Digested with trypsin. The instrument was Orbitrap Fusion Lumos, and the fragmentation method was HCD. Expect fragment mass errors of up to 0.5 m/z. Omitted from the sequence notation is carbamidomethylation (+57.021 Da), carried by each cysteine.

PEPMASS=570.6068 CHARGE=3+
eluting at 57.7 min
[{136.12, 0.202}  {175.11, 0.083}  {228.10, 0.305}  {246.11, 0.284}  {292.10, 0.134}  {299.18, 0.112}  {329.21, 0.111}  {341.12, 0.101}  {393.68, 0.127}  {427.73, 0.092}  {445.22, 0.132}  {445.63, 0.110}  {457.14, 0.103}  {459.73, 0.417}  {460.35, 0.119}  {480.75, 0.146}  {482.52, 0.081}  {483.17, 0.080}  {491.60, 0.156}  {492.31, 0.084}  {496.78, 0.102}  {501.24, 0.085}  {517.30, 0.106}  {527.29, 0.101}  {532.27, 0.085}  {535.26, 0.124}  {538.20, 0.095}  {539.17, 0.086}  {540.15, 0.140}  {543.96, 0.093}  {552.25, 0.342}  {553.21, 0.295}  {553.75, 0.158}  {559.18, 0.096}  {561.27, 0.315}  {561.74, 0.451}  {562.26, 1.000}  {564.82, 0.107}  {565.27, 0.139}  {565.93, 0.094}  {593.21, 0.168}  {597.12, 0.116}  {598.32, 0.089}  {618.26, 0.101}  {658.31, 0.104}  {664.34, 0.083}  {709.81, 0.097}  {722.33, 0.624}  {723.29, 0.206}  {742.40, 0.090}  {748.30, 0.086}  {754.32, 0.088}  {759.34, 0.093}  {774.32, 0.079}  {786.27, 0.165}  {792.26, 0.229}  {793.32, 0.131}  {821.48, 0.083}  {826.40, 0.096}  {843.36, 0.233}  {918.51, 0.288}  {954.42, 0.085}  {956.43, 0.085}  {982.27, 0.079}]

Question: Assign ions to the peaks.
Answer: y5 at 593.21; y6 at 722.33; y7 at 821.48; y8 at 918.51; y8²⁺ at 459.73; y12²⁺ at 709.81; b2 at 292.10; b4 at 535.26; b5 at 664.34; b6 at 792.26; b7²⁺ at 445.22; b9²⁺ at 559.18; b4-H2O at 517.30; p-H2O³⁺ at 564.82; imm Y at 136.12; y6 13C at 723.29; b6 13C at 793.32

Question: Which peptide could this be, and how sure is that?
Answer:
#1 YQKDEQPVEGEM(ox)LK (99%)